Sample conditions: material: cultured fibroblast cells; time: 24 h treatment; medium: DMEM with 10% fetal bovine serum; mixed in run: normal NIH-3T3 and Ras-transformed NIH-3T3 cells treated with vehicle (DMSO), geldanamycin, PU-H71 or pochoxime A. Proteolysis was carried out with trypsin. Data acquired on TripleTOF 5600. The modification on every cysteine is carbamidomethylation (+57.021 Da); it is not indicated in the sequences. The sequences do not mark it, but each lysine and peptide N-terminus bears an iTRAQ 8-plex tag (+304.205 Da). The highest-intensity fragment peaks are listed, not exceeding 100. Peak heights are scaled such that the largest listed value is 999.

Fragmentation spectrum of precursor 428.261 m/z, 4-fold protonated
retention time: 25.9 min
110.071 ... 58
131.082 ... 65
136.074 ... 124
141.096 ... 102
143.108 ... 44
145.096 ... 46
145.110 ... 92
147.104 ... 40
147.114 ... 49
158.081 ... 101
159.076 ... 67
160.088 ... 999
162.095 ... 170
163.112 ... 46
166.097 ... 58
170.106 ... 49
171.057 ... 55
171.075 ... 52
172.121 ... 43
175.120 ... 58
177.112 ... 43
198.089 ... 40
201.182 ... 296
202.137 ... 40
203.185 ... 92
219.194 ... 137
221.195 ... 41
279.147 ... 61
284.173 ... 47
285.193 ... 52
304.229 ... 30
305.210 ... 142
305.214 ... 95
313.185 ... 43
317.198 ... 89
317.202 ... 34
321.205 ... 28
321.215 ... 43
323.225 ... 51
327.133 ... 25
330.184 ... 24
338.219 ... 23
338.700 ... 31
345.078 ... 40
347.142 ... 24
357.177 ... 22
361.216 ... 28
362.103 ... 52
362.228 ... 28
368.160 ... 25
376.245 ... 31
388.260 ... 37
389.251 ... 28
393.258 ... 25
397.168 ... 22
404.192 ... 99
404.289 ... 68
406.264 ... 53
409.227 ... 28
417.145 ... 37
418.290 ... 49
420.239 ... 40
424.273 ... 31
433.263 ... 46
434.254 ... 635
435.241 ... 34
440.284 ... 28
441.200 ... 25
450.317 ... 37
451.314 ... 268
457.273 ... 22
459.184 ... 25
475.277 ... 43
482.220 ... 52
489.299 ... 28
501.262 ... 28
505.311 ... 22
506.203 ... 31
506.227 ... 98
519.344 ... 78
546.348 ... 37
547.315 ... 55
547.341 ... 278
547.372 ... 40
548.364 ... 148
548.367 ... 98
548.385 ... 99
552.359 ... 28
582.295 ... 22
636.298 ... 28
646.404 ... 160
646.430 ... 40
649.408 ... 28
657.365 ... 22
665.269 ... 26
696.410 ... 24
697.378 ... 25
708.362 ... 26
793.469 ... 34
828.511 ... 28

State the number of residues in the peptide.
The peptide is 11 residues long.

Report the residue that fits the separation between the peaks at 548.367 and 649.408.
The gap comes to 101.041. The residue that fits is threonine (T), residue mass 101.048.

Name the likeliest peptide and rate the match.
EIVLSAGSTPK
ID confidence: 99%

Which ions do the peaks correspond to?
451.314 = y1+, 548.367 = y2+, 649.408 = y3+, 793.469 = y5+, 434.254 = b1+, 547.341 = b2+, 646.404 = b3+, 828.511 = b5-H2O+, 406.264 = a1+, 519.344 = a2+, 305.210 = cleaved tag

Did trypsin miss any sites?
No missed sites.

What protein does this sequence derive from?
Cytoplasmic dynein 1 heavy chain 1 (Dync1h1, Q9JHU4), residues 3911 to 3921.

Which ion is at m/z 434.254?
Peak m/z 434.254 -> b1+: the first residue (E), charge 1+.

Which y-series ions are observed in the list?
y1, y2, y3 and y5.